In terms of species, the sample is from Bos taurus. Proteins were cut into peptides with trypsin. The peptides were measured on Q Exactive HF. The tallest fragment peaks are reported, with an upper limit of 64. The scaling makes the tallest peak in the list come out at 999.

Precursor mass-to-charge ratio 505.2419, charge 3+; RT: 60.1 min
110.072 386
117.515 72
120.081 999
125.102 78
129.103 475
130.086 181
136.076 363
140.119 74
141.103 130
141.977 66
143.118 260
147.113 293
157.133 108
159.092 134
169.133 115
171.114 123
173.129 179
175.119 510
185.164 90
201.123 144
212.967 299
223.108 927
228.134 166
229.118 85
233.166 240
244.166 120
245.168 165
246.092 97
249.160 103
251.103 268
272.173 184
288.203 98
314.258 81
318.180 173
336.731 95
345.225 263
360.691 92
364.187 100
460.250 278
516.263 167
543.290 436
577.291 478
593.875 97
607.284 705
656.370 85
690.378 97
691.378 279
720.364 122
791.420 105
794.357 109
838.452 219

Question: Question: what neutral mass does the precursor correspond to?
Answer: 1512.704 Da = 3 × (m/z − 1.00728).

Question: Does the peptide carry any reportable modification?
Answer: Yes (oxidation on M9).

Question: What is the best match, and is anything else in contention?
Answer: SYLNMNAIM[Oxidation]DAVR
Assignment confidence: 99%

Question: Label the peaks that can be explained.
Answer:
* 223.11 = a2
* 607.28 = y5
* 175.12 = y1
* 543.29 = y5-CH4SO
* 136.08 = Y immonium
* 460.25 = y4
* 251.10 = b2
* 345.23 = y3
* 720.36 = y6
* 794.36 = b7
* 791.42 = y7
* 364.19 = b3
* 360.69 = y6++
* 656.37 = y6-CH4SO

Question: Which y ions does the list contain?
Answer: y1, y3, y4, y5, y6 and y7.

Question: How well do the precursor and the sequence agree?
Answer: m/z (calc) = 505.2428; error = -1.7 ppm.

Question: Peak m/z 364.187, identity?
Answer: The peak at m/z 364.187 is the ion b3, which here means the first 3 residues (SYL), charge 1+.

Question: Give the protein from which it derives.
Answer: Propionyl-CoA carboxylase alpha chain, mitochondrial (PCCA, A0A3Q1LYL5), residues 120 to 132.